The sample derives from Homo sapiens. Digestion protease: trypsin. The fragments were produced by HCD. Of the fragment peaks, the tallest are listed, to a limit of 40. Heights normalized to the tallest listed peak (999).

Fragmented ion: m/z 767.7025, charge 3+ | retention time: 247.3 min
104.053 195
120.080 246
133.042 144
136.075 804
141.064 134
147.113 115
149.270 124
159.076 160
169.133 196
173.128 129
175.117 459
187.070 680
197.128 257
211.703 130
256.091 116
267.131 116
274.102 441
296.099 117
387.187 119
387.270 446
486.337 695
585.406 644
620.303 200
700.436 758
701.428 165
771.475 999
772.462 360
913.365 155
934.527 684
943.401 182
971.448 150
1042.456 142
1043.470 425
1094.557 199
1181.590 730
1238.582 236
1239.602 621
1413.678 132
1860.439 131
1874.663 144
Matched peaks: 175.117 y1 | 387.270 y3 | 486.337 y4 | 585.406 y5 | 700.436 y6 | 771.475 y7 | 934.527 y8 | 1094.557 y9 | 1181.590 y10 | 1413.678 y12 | 187.070 b2 | 274.102 b3 | 387.187 b4 | 256.091 b3-H2O | 159.076 a2 | 104.053 immonium M | 133.042 immonium C(cam) | 136.075 immonium Y
Matches:
#1 GESLADSVQTMSC[Carbamidomethyl]YADVVVLR isolated at M+1 0.90
Modified residues: carbamidomethylation on C13
Species: Homo sapiens
Neutral mass: 2300.086 Da (M+1 peak)
Residues the ladder does not order: G1-E2, A5-Q9, T10-M11, V19-L20